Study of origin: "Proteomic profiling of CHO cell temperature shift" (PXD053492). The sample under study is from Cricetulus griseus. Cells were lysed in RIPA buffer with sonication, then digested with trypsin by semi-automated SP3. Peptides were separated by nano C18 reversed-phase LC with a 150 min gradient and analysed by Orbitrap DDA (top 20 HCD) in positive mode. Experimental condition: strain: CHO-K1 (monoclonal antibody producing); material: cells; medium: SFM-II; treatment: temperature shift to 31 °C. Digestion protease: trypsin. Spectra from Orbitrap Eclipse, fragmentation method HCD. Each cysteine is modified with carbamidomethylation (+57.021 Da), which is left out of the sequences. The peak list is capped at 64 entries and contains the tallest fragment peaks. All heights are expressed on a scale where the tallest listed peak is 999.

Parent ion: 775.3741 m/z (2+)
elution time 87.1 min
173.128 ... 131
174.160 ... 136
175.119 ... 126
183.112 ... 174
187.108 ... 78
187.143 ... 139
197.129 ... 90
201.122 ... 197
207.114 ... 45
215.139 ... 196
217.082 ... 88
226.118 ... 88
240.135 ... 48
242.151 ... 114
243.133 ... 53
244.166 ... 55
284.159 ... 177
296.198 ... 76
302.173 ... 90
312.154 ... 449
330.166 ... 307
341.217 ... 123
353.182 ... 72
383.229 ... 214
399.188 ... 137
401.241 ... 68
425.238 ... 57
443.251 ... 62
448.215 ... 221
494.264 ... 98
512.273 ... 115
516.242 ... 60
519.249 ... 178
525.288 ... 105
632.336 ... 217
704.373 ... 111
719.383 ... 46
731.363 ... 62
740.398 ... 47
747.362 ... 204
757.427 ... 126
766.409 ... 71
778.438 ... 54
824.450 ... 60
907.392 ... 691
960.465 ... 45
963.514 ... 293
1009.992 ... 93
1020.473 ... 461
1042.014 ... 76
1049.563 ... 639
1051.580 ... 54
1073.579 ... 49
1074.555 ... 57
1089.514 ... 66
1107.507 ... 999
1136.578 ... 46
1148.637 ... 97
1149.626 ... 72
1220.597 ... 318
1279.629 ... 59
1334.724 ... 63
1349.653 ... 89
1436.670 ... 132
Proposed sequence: ISELSLCDLAGSER
Match probability: 0.99
Mods: only the fixed ones | Elemental formula: C63H108N18O25S | Protein: Kinesin-like protein (Kif20a, A0A8C2LR41) | Position in protein: 399-412 | Measured neutral mass: 1548.734 Da
Ions assigned: [(175.119, "y1 +R"), (448.215, "y4 +GSE"), (519.249, "y5 +A"), (632.336, "y6 +L"), (747.362, "y7 +D"), (907.392, "y8 +C"), (1020.473, "y9 +L"), (1107.507, "y10 +S"), (1220.597, "y11 +L"), (1349.653, "y12 +E"), (1436.670, "y13 +S"), (201.122, "b2 +IS"), (330.166, "b3 +E"), (443.251, "b4 +L"), (1089.514, "y10-H2O"), (183.112, "b2-H2O"), (312.154, "b3-H2O"), (425.238, "b4-H2O"), (512.273, "b5-H2O"), (173.128, "a2"), (302.173, "a3"), (215.139, "int. EL-CO"), (217.082, "int. SE"), (242.151, "int. LAG"), (243.133, "int. EL")]